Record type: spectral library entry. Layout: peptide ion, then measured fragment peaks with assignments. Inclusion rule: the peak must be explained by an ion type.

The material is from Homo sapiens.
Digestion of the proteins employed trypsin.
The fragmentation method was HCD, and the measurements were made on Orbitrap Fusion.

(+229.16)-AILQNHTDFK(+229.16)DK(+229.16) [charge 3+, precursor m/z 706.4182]
110.071 20 imm. H
230.170 100 tag ion
273.212 9 a1
301.207 33 b1
376.276 71 y1
386.296 8 a2
414.291 30 b2
453.773 9 b6²⁺
491.302 15 y2
498.318 74 y4²⁺
527.376 17 b3
555.836 23 y5²⁺
561.809 13 b8²⁺
606.357 24 y6²⁺
655.432 24 b4
674.887 32 y7²⁺
700.414 38 precursor-H2O³⁺
700.745 68 precursor-NH3³⁺
731.909 15 y8²⁺
769.479 32 b5
795.937 12 y9²⁺
813.975 9 b10²⁺
852.478 32 y10²⁺
871.486 37 b11²⁺
906.535 10 b6
909.021 13 y11²⁺
909.525 19 y11²⁺ 13C
995.638 17 y4
1110.658 17 y5
1122.610 37 b8
1211.709 16 y6
Estimated probability: 0.99

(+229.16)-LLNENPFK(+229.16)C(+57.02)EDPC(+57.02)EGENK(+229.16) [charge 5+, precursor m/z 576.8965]
102.055 30 imm. E
120.081 82 imm. F
133.043 14 imm. C(cam)
230.170 60 tag ion
343.254 43 b1
376.276 100 y1
387.134 12 internal PC(+57.02)E
405.107 10 internal C(+57.02)ED
456.339 37 b2
473.293 11 y2-NH3
490.319 92 y2
531.758 10 y7²⁺
570.382 52 b3
602.388 10 internal PFK(+229.16)
619.362 21 y3
671.432 12 a4
676.384 47 y4
699.423 68 b4
707.928 11 b8²⁺
708.432 15 b8²⁺ 13C
762.364 24 internal K(+229.16)C(+57.02)ED
796.441 10 b5-NH3
805.429 16 y5
813.469 44 b5
901.466 16 b11-NH3²⁺
909.978 22 b11²⁺
1006.488 33 internal PFK(+229.16)C(+57.02)ED
1062.510 11 y7
Estimated probability: 0.99

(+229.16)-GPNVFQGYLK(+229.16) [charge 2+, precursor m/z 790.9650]
212.103 10 internal PN
230.170 100 tag ion
259.196 5 a1
287.191 34 b1
376.275 66 y1
489.359 27 y2
498.287 29 b3
569.360 33 a4
597.357 41 b4
652.421 10 y3
709.445 52 y4
716.427 8 a5
744.424 36 b5
781.955 13 precursor-H2O²⁺
782.453 48 precursor-NH3²⁺
820.476 10 y5-NH3
837.504 34 y5
844.486 9 a6
872.483 31 b6
929.507 24 b7
984.573 59 y6
1064.572 18 a8
1083.637 12 y7
1092.570 36 b8
1197.677 5 y8
1205.652 26 b9
1294.737 27 y9
Estimated probability: 0.99

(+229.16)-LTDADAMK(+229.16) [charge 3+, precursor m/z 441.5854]
104.053 14 imm. M
159.076 4 internal DA-CO
187.071 4 internal DA
230.170 20 tag ion
254.162 3 y2²⁺
315.259 4 a1
343.254 10 b1
359.249 2 y1-NH3
376.276 100 y1
426.292 3 b2-H2O
444.302 8 b2
507.316 60 y2
541.319 2 b3-H2O
559.329 68 b3
578.354 15 y3
602.372 2 a4
630.366 23 b4
693.381 4 y4
745.393 83 b5
788.436 3 a6
798.419 2 b6-H2O
816.431 13 b6
Estimated probability: 0.99